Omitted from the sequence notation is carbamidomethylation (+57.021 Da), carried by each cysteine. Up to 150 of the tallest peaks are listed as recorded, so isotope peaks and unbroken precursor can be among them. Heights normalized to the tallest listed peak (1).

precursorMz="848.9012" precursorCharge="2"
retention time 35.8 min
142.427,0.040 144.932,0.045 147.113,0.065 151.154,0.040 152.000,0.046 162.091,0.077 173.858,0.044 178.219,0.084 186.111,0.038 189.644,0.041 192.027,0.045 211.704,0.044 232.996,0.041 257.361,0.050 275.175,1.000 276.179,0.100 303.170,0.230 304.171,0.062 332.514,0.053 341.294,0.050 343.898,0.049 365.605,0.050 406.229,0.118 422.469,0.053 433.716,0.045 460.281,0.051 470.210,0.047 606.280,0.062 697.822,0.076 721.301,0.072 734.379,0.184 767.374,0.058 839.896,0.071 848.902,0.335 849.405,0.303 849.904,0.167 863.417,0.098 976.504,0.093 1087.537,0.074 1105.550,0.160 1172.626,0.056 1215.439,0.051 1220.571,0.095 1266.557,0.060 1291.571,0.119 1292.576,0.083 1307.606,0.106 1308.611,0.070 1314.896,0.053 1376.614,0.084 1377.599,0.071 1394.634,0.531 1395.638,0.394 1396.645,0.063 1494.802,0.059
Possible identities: no confident match

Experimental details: This one is from Flavobacterium johnsoniae UW101. Cells fractionated into membrane, soluble and culture fluid; SDS-PAGE, 12 gel bands excised, in-gel trypsin digestion; label-free LC-MS/MS on Orbitrap Fusion Lumos. The proteins underwent trypsin digestion. Instrument of acquisition: Orbitrap Fusion Lumos.